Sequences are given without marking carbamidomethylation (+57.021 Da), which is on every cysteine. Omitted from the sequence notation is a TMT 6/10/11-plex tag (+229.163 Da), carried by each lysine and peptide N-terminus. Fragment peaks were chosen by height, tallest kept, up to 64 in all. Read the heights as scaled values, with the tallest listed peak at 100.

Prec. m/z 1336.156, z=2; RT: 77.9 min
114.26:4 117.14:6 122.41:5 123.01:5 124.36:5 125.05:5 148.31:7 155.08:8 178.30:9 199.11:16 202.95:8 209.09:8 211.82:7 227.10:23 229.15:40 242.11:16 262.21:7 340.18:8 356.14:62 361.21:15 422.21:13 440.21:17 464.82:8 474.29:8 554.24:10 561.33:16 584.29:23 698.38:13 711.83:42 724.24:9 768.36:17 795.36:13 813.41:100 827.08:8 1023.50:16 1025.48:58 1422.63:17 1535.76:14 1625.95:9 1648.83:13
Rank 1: MLSHDPDPNGELLPGSPTPEEPI (confidence 0.99)
Molecular formula: C114[13C]4H184N27[15N]O40S; Bonds covered: 11 of 22; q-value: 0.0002; Residues whose order the peaks leave open: P6-D7, P8-E11, P14-T18, P19-E21, P22-I23
Assigned peaks: 155.08 = PG internal | 199.11 = PT internal | 209.09 = PE-H2O internal | 227.10 = PE internal | 229.15 = y2 | 242.11 = PGS internal | 340.18 = y3-H2O | 356.14 = PEE internal | 361.21 = b1 | 440.21 = PGSPT internal | 474.29 = b2 | 554.24 = PTPEE internal | 561.33 = b3 | 584.29 = y5 | 698.38 = b4 | 711.83 = b11++ | 768.36 = b12++ | 813.41 = b5 | 1023.50 = y10 | 1025.48 = b7 | 1422.63 = b11 | 1535.76 = b12 | 1648.83 = b13

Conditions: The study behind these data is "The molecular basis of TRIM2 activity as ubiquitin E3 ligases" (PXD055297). The study's record names Homo sapiens and Mus musculus. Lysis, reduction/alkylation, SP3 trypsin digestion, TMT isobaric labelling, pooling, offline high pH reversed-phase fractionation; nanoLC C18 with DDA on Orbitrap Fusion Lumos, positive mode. Conditions of this sample: method: TMT isobaric labelling, high pH reversed-phase fractionation, nanoLC-MS/MS DDA; fraction: fraction 7. Digestion protease: trypsin. Precursors were fragmented using HCD.